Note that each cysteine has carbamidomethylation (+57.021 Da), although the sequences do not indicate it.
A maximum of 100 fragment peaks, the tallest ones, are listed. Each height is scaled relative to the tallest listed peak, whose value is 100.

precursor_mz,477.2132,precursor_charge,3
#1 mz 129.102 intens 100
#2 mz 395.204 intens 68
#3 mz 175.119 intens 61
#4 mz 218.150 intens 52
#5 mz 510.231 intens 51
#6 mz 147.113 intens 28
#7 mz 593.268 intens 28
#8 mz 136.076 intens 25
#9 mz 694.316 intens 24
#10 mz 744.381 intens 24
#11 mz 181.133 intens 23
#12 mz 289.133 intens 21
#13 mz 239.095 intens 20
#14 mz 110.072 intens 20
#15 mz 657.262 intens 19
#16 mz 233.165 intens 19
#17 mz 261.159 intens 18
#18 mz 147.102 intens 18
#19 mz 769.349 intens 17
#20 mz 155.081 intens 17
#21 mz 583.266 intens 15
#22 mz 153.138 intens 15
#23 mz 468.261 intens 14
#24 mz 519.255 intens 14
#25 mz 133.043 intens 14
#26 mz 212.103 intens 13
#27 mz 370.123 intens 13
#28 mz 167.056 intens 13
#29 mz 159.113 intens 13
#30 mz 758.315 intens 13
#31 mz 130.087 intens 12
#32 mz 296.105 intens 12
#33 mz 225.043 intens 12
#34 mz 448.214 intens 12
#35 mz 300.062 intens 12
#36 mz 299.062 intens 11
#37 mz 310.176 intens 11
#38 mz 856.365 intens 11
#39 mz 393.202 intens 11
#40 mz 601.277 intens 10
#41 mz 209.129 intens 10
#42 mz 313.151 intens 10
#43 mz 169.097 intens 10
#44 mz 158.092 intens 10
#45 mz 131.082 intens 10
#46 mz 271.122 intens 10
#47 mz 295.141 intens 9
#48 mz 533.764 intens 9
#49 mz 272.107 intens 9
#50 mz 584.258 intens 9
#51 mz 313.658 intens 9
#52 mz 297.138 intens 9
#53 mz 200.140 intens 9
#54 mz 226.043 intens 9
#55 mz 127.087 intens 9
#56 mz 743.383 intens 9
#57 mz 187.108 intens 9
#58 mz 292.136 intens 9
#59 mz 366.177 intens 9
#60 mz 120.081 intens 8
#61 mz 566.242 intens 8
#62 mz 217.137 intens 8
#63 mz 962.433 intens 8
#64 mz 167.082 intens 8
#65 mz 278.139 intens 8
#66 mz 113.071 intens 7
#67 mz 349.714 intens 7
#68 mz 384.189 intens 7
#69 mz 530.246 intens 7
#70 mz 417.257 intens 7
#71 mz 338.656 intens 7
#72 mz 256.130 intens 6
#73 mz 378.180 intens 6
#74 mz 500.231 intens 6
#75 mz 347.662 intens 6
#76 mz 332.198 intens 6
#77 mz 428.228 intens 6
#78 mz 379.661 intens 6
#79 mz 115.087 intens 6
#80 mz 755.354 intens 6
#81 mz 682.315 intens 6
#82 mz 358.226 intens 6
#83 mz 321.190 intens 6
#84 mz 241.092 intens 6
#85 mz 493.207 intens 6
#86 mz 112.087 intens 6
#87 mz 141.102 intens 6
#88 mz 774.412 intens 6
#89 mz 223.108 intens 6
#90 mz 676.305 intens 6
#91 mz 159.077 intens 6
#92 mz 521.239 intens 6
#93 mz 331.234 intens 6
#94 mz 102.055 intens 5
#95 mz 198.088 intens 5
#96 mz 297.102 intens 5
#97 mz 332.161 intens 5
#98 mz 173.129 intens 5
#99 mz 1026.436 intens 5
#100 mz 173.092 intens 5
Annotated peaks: 175.119 y1, 395.204 y3, 510.231 y4, 657.262 y5, 758.315 y6, 379.661 y6 2+, 289.133 b2, 500.231 b5, 601.277 b6, 158.092 y1-NH3, 378.180 y3-NH3, 493.207 y4-NH3, 593.268 y5-CH4SO, 694.316 y6-CH4SO, 347.662 y6-CH4SO 2+, 1026.436 y10-H2O, 271.122 b2-H2O, 272.107 b2-NH3, 583.266 b6-H2O, 292.136 b6-H2O 2+, 755.354 b8-H2O, 212.103 int. PGG, 313.151 int. PGGT, 384.189 int. PGGTA, 112.087 imm(R-NH3), 133.043 imm(C(cam)), 136.076 imm(Y)
Possible sequences:
- KCPGGTATM(+15.99)DGYR [high, 99%]
Calculated mass: 1428.6126 Da
Matched intensity: 35%
Cleavages seen: 8 of 12
Observed mass: 1428.618 Da
Order not fixed by the main ion series: K1-C2, P3-G5, G11-Y12

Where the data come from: The origin of the sample is Chlamydomonas reinhardtii. Sample details: strain: 21gr (CC-1690, mt+); genotype: wild type; material: cilia. The digest was prepared with trypsin. Instrument: Q Exactive HF (fragmentation by HCD).